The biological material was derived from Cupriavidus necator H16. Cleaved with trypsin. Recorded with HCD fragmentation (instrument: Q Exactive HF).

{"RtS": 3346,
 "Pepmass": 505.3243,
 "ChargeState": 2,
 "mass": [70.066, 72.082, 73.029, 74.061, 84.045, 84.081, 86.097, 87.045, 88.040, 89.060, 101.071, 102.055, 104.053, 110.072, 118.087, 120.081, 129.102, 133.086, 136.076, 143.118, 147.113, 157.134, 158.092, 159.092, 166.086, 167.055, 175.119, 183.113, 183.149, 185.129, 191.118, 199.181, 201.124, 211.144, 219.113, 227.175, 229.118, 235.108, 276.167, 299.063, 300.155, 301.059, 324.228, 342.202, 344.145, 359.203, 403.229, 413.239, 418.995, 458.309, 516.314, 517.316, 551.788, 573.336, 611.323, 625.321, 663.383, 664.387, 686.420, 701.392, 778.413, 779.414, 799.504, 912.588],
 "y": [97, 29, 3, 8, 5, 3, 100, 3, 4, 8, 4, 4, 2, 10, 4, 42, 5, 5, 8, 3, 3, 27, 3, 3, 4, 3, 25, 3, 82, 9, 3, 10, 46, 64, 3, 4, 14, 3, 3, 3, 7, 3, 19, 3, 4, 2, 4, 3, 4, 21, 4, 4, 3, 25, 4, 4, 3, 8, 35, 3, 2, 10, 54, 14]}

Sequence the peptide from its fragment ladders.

Given a precursor m/z of 505.3243 and a charge of 2+, the neutral mass equals 1008.634 Da.

y ladder, read from the C-terminal end, beginning with water plus a proton (19.018):
y1 175.119: +156.101 = R
y ion 458.309: +283.190 = a gap, not read here
y ion 573.336: +115.027 = D
y ion 686.420: +113.084 = L/I
y ion 799.504: +113.084 = L/I
y ion 912.588: +113.084 = L/I
How far from the last y ion to MH+? 97.05 = P

Take a proton (1.007) as the start and read the b series from the N-terminus:
b2 211.144: +210.137 = tentatively L/I + P, order unknown
b3 324.228: +113.084 = L/I

The steps fix PLLLD(283.190 Da)R, where a mass stands for residues that they leave open. Each L may be isoleucine.

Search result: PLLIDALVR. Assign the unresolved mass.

Gap 283.190 -> ALV (283.190)
Calculated mass 1008.633 Da; observed 1008.634 Da.

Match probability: 0.99
Fragment annotation:
- imm P, 70.066
- imm V, 72.082
- imm L/I, 86.097
- imm D, 88.040
- internal-AL-28, 157.134
- y1-17, 158.092
- y1, 175.119
- a2, 183.149
- internal-AL, 185.129
- internal-LL-28, 199.181
- internal-ID-28, 201.124
- b2, 211.144
- internal-LL, 227.175
- internal-ID, 229.118
- internal-IDA, 300.155
- b3, 324.228
- internal-LID, 342.202
- internal-LIDA, 413.239
- y4, 458.309
- y5, 573.336
- y6, 686.420
- y7, 799.504
- y8, 912.588